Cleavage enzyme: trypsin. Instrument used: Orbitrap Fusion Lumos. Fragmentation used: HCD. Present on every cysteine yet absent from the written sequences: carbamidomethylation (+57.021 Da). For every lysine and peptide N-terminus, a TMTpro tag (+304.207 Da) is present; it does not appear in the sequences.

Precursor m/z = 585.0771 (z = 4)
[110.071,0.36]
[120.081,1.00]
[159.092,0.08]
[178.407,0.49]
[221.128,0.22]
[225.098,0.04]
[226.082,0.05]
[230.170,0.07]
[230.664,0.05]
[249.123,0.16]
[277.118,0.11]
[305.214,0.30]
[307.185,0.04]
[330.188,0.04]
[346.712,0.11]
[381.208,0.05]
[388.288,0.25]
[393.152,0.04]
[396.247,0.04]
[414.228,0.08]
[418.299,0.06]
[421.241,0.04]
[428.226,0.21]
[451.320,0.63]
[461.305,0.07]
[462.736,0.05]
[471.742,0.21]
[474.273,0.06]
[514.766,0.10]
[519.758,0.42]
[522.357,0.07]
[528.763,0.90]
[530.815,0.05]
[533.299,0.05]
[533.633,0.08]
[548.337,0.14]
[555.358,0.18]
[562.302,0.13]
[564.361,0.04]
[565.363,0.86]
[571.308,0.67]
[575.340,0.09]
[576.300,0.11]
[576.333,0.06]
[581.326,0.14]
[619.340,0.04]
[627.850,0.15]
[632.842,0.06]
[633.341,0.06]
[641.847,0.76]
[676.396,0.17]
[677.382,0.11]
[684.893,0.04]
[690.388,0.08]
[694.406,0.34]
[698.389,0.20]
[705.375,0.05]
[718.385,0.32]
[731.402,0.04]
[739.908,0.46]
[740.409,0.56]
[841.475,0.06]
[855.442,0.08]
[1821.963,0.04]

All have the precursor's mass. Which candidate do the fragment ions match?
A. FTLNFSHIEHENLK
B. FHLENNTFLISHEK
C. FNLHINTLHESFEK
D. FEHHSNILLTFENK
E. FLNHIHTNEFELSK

D fits best. Number of matched b and y ions: 2 for A, 1 for B, 1 for C, 13 for D and 2 for E.

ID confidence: 0.99
Interpreted peaks:
* 120.081 = imm(F)
* 528.763 = b6^2
* 565.363 = y2
* 641.847 = b8^2
* 451.320 = y1
* 740.409 = b10-H2O^2+i
* 739.908 = b10-H2O^2
* 519.758 = b6-H2O^2
* 110.071 = imm(H)
* 694.406 = y3
* 718.385 = b3
* 305.214 = intact tag
* 221.128 = int TF-CO
* 471.742 = b5^2
* 428.226 = b4^2
* 698.389 = b9^2
* 676.396 = y3-H2O
* 249.123 = int TF
* 548.337 = y2-NH3
* 581.326 = b2
* 277.118 = int FE
* 576.300 = b7-H2O^2
* 677.382 = y3-NH3
* 855.442 = b4
* 690.388 = a3
* 841.475 = y4
* 633.341 = b8-H2O^2+i
* 632.842 = b8-H2O^2
* 576.333 = y7-NH3^2
* 462.736 = b5-H2O^2
* 421.241 = y4^2
* 225.098 = int HS